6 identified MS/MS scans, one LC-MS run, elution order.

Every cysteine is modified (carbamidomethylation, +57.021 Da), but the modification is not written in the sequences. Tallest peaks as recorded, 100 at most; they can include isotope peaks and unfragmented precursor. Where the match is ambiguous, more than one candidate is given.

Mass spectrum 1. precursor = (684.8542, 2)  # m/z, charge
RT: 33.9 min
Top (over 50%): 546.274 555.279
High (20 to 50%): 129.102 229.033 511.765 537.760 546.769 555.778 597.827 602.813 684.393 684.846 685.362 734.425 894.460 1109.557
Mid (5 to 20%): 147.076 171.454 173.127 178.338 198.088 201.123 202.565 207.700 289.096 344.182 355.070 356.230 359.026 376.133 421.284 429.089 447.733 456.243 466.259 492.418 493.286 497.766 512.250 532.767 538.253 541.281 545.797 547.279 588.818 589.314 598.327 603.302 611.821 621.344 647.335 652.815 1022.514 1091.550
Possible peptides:
#1 KGAVHQLCQSLAG: 99%
Molecular formula: C57H97N19O18S
Explained intensity: 52%
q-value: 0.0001
Neutral mass: 1367.694 Da
Peaks accounted for:
147.076,y2
173.127,internal-SL-CO
201.123,internal-SL
289.096,internal-CQ
356.230,b4
447.733,b8^2+
493.286,b5
511.765,b9^2+
546.274,b10-H2O^2+
555.279,b10^2+
555.778,b10^2+ 13C
602.813,b11-H2O^2+
603.302,b11-NH3^2+
611.821,b11^2+
621.344,b6
647.335,b12^2+
734.425,b7
894.460,b8
1022.514,b9
1091.550,b10-H2O
1109.557,b10

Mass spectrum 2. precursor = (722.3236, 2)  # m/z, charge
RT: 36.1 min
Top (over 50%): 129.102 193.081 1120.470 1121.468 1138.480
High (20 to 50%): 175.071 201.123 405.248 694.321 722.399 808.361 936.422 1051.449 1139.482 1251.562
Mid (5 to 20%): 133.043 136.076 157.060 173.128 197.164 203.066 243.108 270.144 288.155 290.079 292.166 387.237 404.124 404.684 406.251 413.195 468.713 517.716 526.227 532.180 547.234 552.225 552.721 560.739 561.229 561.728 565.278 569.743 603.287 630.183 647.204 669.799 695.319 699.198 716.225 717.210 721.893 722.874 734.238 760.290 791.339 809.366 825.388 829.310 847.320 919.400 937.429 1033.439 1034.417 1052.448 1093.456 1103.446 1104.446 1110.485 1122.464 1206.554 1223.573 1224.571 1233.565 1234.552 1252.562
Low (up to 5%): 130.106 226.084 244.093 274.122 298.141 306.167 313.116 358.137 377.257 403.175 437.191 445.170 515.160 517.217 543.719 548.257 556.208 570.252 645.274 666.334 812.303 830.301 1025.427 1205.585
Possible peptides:
#1 KYICENQDSISS: 99%
Molecular formula: C59H94N16O24S
Explained intensity: 72%
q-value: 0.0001
Neutral mass: 1442.633 Da
Peaks accounted for:
133.043,imm C(cam)
136.076,imm Y
173.128,internal-SI-CO
175.071,y2-H2O
193.081,y2
201.123,internal-SI
203.066,internal-DS
226.084,internal-EN-H2O
243.108,internal-NQ
244.093,internal-EN
274.122,internal-IC
288.155,y3-H2O
290.079,internal-CE
292.166,b2
306.167,y3
358.137,internal-NQD
377.257,a3
387.237,b3-H2O
404.124,internal-CEN
404.684,b6^2+
405.248,b3
406.251,b3 13C
468.713,b7^2+
517.217,b8-H2O^2+
517.716,b8-NH3^2+
526.227,b8^2+
532.180,internal-CENQ
548.257,b4-NH3
560.739,b9-H2O^2+
561.229,b9-NH3^2+
561.728,b9-NH3^2+ 13C
565.278,b4
569.743,b9^2+
669.799,b11^2+
694.321,b5
695.319,b5 13C
791.339,b6-NH3
808.361,b6
809.366,b6 13C
919.400,b7-NH3
936.422,b7
937.429,b7 13C
1033.439,b8-H2O
1034.417,b8-NH3
1051.449,b8
1052.448,b8 13C
1110.485,a9
1120.470,b9-H2O
1121.468,b9-H2O 13C
1122.464,b9-H2O 13C2
1138.480,b9
1139.482,b9 13C
1223.573,a10
1224.571,a10 13C
1251.562,b10
1252.562,b10 13C

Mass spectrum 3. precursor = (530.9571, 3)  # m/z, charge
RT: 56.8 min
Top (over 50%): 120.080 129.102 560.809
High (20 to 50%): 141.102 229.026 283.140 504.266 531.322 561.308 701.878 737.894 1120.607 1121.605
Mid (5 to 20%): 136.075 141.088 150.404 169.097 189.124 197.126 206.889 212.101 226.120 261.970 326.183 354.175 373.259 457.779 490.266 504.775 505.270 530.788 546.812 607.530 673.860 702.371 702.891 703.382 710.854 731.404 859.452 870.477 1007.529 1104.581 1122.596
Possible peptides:
#1 KVGSLDNVGHLPAGGAV: 90%
Molecular formula: C69H115N21O22
Explained intensity: 36%
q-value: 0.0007
Neutral mass: 1589.849 Da
Peaks accounted for:
189.124,y2
226.120,internal-PAG
283.140,internal-PAGG
354.175,internal-PAGGA
504.266,b10^2+
560.809,b11^2+
561.308,b11^2+ 13C
701.878,b15^2+
870.477,b9
1007.529,b10
1120.607,b11
1121.605,b11 13C

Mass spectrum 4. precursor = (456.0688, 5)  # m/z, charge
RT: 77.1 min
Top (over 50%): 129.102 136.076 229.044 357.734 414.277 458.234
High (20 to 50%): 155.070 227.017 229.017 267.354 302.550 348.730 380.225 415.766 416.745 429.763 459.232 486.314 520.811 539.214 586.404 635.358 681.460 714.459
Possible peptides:
#1 KDVRFIVLSNNYLQIRGIK: 90%
Molecular formula: C104H174N30O27
Explained intensity: 50%
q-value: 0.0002
Neutral mass: 2275.308 Da
Peaks accounted for:
129.102,y1-H2O
136.076,imm Y
357.734,y6^2+
380.225,b6^2+
414.277,y7^2+
429.763,b7^2+
520.811,b9-H2O^2+
586.404,y5
635.358,b11-NH3^2+
714.459,y6

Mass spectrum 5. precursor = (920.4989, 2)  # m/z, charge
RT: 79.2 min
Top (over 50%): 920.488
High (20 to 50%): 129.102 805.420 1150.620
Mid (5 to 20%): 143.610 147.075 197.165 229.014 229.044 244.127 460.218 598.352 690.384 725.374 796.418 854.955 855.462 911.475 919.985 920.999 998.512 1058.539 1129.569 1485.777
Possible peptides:
#1 KILQDIASGSHPFSQVL: 90%
Molecular formula: C83H134N22O25
Explained intensity: 36%
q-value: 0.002
Neutral mass: 1838.983 Da
Peaks accounted for:
460.218,internal-PFSQ
598.352,b5
690.384,y6
796.418,b15-H2O^2+
805.420,b15^2+
854.955,b16^2+
855.462,b16^2+ 13C
1058.539,y10
1129.569,y11
1150.620,b11

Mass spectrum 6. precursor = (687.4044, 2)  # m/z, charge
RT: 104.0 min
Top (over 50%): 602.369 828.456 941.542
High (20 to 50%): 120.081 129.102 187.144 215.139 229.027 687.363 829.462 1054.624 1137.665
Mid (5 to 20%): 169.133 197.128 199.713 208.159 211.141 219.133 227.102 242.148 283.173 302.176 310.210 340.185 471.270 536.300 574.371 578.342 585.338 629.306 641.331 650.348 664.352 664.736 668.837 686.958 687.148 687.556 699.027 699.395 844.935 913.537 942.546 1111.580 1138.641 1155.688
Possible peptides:
#1 KVNFLPEIITLS: 90%
Molecular formula: C65H108N14O18
Explained intensity: 65%
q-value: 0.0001
Neutral mass: 1372.794 Da
Peaks accounted for:
120.081,imm F
187.144,internal-IT-CO
197.128,internal-IT-H2O
211.141,b2-NH3
215.139,internal-IT
219.133,y2
227.102,internal-PE
302.176,y3-H2O
340.185,internal-LPE
471.270,b8^2+
574.371,a5
578.342,b10^2+
585.338,b5-NH3
602.369,b5
828.456,b7
829.462,b7 13C
941.542,b8
942.546,b8 13C
1054.624,b9
1137.665,b10-H2O
1138.641,b10-NH3
1155.688,b10

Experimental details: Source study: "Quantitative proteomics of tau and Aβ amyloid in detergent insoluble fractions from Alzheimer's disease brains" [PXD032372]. The sample was sourced from Homo sapiens. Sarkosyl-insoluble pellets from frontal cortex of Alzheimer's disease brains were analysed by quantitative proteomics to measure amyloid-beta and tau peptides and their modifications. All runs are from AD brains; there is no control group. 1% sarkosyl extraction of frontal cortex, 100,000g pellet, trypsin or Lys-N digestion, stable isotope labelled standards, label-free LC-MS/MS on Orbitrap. Cleavage enzyme: Lys-N. Precursors were fragmented using HCD; instrument: Orbitrap Eclipse.